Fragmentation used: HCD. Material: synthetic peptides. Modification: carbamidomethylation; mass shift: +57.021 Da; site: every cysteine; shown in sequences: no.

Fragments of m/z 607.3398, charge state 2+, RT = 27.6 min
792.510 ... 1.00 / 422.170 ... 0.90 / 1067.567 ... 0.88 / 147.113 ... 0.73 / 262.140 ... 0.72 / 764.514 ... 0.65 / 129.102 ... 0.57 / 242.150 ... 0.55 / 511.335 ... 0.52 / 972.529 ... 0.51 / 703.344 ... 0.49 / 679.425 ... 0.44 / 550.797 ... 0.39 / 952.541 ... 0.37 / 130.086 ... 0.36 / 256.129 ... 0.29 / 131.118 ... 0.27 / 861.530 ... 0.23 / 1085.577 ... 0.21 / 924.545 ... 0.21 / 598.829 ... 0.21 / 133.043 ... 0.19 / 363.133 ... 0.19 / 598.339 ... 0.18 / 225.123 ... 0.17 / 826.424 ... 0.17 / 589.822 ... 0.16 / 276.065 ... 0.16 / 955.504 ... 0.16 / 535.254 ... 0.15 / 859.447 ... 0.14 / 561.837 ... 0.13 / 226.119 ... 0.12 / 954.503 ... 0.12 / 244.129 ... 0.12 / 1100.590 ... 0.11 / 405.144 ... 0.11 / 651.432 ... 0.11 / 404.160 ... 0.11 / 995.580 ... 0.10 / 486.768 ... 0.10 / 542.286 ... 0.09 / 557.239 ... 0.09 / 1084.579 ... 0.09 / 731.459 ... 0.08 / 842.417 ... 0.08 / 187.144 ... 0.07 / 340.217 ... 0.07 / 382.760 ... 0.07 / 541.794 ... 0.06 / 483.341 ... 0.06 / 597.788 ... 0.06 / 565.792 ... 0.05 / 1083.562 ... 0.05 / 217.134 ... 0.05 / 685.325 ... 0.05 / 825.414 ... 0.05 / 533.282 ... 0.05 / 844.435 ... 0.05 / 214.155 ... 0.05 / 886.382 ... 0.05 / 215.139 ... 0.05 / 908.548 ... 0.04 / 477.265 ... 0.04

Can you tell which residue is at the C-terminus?
Lysine [K].

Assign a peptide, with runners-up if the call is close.
LQLRPAICDK
Reliability: 99%
Next best: none in contention

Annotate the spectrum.
129.102 y1-H2O
130.086 y1-NH3
133.043 imm C(cam)
147.113 y1
214.155 a2
225.123 b2-NH3
242.150 b2
244.129 y2-H2O
262.140 y2
276.065 int(CD)
340.217 b6^2+
404.160 y3-H2O
405.144 y3-NH3
422.170 y3
483.341 a4
486.768 y8^2+
511.335 b4
535.254 y4
541.794 y9-H2O^2+
542.286 y9-NH3^2+
550.797 y9^2+
557.239 int(PAICD)
598.339 p-H2O^2+
598.829 p-NH3^2+
651.432 a6
679.425 b6
703.344 y6
764.514 a7
792.510 b7
842.417 y7-NH3
859.447 y7
924.545 a8
952.541 b8
955.504 y8-NH3
972.529 y8
1067.567 b9
1083.562 y9-NH3
1100.590 y9

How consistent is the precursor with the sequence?
The mass error is +0.1 ppm, as the calculated m/z is 607.3397.

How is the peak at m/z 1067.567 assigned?
For m/z 1067.567, the assignment is b9: the first 9 residues (LQLRPAICD), charge 1+.

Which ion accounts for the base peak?
Peak m/z 792.510 -> b7: the first 7 residues (LQLRPAI), charge 1+.

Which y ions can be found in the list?
y1, y2, y3, y4, y6, y7, y8 and y9.